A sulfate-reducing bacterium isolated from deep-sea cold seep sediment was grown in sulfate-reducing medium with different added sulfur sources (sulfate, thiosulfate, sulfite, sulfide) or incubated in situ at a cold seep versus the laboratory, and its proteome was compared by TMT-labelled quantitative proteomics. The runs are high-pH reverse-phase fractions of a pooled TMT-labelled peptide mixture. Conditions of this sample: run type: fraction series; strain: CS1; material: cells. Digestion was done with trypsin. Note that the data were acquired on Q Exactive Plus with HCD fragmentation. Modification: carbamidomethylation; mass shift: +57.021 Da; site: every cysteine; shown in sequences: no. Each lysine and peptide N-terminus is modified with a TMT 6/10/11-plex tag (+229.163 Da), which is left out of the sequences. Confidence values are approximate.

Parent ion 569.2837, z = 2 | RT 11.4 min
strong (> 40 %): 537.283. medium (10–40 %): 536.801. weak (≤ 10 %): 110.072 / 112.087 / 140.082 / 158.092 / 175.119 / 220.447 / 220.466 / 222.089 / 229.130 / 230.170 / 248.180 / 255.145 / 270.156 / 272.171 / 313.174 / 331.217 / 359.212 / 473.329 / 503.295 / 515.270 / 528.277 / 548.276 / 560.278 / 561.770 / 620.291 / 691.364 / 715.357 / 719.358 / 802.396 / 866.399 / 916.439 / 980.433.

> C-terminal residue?
R, that is, arginine.

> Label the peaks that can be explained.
{"112.087": "immonium R-NH3", "158.092": "y1-NH3", "175.119": "y1", "230.170": "tag ion", "255.145": "y2-NH3", "272.171": "y2", "331.217": "a1", "359.212": "b1", "537.283": "p-CH4SO²⁺", "560.278": "p-H2O²⁺", "620.291": "b3", "691.364": "a4", "715.357": "y6-CH4SO", "719.358": "b4", "802.396": "b5-CH4SO", "866.399": "b5"}

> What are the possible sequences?
ETCVM[+15.9949]PR [confident]

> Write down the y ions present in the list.
y1 and y2.

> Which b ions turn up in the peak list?
b1, b3, b4 and b5.